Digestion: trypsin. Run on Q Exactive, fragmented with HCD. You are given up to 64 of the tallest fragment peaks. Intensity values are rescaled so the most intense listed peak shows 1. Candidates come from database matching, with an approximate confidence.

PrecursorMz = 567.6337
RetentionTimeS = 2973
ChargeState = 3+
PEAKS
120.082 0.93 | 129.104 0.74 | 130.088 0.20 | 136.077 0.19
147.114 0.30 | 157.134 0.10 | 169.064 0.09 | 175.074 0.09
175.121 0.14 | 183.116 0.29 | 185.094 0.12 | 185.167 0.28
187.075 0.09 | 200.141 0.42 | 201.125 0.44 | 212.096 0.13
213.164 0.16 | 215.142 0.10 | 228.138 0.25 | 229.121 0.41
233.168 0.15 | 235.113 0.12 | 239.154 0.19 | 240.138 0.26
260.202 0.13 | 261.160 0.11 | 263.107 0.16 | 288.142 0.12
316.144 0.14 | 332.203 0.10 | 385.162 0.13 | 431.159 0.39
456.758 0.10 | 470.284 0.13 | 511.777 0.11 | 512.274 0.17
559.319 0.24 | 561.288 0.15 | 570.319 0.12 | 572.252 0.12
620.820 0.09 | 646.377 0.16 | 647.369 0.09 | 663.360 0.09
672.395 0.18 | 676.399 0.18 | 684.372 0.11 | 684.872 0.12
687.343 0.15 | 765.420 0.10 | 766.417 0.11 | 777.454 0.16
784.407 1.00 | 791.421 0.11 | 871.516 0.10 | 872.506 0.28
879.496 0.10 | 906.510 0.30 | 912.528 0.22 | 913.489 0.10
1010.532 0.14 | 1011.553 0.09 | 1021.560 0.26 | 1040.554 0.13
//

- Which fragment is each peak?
  y1 (175.121) | y5 (687.343) | y6 (784.407) | y7^2 (456.758) | y8 (1040.554) | y9^2 (570.319) | y11^2 (684.372) | b2 (187.075) | y8-H2O^2 (511.777) | y8-NH3^2 (512.274) | b2-H2O (169.064) | b4-H2O (431.159) | F immonium (120.082) | Y immonium (136.077) | y11^2 isotope (684.872)

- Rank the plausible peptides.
  EGFDLVQKPSYYVR - near certain

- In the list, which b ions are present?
  b2.

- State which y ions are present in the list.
  y1, y5, y6, y7, y8, y9 and y11.

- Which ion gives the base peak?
  The signal at m/z 784.407 corresponds to y6, namely the last 6 residues (PSYYVR), charge 1+.

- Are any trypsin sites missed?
  None were missed.